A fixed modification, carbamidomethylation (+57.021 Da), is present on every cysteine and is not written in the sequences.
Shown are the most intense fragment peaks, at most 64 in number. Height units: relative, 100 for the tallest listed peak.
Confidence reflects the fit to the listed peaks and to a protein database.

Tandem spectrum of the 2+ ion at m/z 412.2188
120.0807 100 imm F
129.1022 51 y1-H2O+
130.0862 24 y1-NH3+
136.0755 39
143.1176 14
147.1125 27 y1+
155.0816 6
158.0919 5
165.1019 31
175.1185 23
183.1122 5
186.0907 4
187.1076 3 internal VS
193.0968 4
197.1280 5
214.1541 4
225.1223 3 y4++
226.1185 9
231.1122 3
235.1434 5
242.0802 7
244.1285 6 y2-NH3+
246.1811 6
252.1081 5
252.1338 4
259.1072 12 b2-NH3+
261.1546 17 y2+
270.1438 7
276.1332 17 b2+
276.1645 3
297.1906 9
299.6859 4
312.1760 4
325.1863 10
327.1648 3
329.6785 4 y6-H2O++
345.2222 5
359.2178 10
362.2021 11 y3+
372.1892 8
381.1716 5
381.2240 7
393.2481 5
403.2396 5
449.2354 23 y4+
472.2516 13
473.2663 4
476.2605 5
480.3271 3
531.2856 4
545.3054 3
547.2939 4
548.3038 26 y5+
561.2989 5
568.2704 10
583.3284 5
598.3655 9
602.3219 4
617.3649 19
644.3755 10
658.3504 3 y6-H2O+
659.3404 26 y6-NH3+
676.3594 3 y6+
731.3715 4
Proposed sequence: FQVSTNK
Conf.: confident
PTMs: none
Chemical formula: C36H58N10O12
Precursor error: -0.6 ppm
Intensity explained: 49%
From protein: Structural maintenance of chromosomes flexible hinge domain-containing protein 1 (SMCHD1, A6NHR9)
Protein positions: 519-525
Species: Homo sapiens

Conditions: Source species: Homo sapiens. Enzymatic digestion was performed using trypsin. Instrument: LTQ Orbitrap Elite (fragmentation by HCD).